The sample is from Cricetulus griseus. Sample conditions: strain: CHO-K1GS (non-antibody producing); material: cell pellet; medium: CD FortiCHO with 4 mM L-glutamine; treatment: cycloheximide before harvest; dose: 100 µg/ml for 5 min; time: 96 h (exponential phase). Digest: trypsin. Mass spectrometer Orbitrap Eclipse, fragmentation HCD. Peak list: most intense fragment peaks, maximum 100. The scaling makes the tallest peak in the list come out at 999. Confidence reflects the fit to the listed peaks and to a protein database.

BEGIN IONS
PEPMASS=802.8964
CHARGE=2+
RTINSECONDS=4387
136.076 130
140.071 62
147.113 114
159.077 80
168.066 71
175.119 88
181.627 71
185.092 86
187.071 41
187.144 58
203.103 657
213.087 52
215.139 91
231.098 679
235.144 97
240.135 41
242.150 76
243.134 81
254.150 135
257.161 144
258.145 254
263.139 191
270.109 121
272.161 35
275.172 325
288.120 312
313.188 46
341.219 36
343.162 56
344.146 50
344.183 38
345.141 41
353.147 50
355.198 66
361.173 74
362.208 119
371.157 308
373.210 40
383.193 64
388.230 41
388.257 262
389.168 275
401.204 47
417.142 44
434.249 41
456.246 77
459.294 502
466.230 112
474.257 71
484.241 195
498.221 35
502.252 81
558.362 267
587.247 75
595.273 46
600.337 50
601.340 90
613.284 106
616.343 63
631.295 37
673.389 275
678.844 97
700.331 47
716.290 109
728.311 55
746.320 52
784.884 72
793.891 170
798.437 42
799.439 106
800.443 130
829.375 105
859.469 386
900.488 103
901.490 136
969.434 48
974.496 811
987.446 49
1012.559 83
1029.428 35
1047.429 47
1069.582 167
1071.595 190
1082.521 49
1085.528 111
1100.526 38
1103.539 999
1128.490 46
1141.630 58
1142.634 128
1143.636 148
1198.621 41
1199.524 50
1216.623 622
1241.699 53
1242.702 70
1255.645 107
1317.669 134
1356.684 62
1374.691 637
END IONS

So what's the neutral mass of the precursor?
Mass (neutral) 1603.778 Da, computed as (m/z − 1.00728) × 2.

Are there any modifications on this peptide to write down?
No reportable modification.

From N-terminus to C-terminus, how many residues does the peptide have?
14 amino acid residues.

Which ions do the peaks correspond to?
y1 147.113, y2 275.172, y3 388.257, y4 459.294, y5 558.362, y6 673.389, y7 859.469, y8 974.496, y9 1103.539, y10 1216.623, y11 1317.669, y12 1374.691, b2 231.098, b3 288.120, b4 389.168, b5 502.252, b6 631.295, b7 746.320, b9 1047.429, y2-H2O 257.161, y2-NH3 258.145, y9-H2O 1085.528, y10-H2O 1198.621, y12-H2O 1356.684, y12-H2O^2 678.844, b2-H2O 213.087, b3-H2O 270.109, b4-H2O 371.157, b5-H2O 484.241, b6-H2O 613.284, b7-H2O 728.311, b10-H2O 1128.490, b11-H2O 1199.524, a2 203.103, a4 361.173, a5 474.257, parent-H2O^2 793.891, int(GT) 159.077, int(EG) 187.071, int(TL-CO) 187.144, int(TL) 215.139, int(IQ) 242.150, int(LE) 243.134, int(GTL-H2O) 254.150, int(GTL) 272.161, int(AIQ) 313.188, int(TLE) 344.183, int(EGTL) 401.204, int(DWD) 417.142

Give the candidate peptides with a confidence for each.
1. TEGTLEDWDVAIQK | confident

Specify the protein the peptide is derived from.
Spliceosome associated factor 3, U4/U6 recycling protein (LOC100762447, A0A9J7FYV1), residues 574 to 587; number of other genes with the same peptide: 1.